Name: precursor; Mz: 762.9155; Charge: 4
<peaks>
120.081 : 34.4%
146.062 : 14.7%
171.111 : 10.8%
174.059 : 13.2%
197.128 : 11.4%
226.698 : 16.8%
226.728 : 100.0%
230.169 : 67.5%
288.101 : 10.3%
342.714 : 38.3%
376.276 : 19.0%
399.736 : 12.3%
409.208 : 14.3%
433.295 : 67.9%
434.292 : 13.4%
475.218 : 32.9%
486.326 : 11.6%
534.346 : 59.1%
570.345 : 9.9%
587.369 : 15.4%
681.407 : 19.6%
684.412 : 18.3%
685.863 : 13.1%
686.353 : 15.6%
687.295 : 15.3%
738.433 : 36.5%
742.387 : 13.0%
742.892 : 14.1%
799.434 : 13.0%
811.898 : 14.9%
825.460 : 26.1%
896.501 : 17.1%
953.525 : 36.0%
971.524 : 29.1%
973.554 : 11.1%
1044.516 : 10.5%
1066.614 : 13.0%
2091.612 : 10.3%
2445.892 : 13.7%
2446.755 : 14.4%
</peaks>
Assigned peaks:
m/z 376.276: y1
m/z 433.295: y2
m/z 534.346: y3
m/z 681.407: y4
m/z 738.433: y5
m/z 825.460: y6
m/z 896.501: y7
m/z 953.525: y8
m/z 1066.614: y9
m/z 174.059: b1
m/z 288.101: b2
m/z 971.524: b6
m/z 146.062: a1
m/z 171.111: int LG
m/z 197.128: int PV
m/z 409.208: int PDPV
m/z 475.218: int DPVY
m/z 486.326: int QK[TMT6plex]
m/z 570.345: int K[TMT6plex]PD
m/z 587.369: int TQK[TMT6plex]
m/z 687.295: int PDPVYD
m/z 120.081: F immonium
m/z 230.169: whole tag
m/z 434.292: y2 isotope
Shortlist:
1. [Acetyl]-MNPTQK[TMT6plex]PDPVYDIVILGASGFTGK[TMT6plex] [99%]
Bond coverage: 12 of 23
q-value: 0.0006
From protein: Saccharopine dehydrogenase NADP binding domain-containing protein (C24_LOCUS23926, A0A5S9Y997)
Location: 1-24
Species: Arabidopsis thaliana
Residues the ladder does not order: P3-K6, P7-I15

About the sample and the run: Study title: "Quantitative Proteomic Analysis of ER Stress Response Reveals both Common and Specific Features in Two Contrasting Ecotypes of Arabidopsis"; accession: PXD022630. Sample from Arabidopsis thaliana. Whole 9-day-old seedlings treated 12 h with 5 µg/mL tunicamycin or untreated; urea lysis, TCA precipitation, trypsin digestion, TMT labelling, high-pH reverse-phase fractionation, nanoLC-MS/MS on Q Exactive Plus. The sample: material: whole seedlings. Digestion enzyme: trypsin. The fragmentation method was HCD.